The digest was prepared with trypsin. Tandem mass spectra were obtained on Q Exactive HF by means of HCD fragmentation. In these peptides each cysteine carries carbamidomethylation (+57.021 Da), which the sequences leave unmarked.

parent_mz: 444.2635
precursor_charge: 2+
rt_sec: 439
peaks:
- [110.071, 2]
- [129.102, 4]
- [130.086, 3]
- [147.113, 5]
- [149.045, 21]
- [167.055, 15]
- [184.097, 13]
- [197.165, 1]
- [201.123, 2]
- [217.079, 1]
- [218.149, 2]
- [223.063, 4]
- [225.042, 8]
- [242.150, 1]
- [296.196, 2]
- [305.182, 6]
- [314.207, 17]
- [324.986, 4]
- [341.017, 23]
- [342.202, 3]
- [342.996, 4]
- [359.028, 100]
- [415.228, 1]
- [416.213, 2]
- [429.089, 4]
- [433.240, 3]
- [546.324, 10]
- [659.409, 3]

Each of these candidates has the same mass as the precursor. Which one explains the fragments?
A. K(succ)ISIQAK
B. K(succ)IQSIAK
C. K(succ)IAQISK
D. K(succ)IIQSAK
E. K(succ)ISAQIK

(D)
Matches (b and y ions) = 5 for A, 5 for B, 4 for C, 7 for D and 4 for E.

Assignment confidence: 99%
What each peak is:
- 129.102: y_1-H2O
- 130.086: y_1-NH3
- 147.113: y_1
- 201.123: a_1
- 218.149: y_2
- 305.182: y_3
- 314.207: a_2
- 342.202: b_2
- 415.228: y_4-H2O
- 416.213: y_4-NH3
- 433.240: y_4
- 546.324: y_5
- 659.409: y_6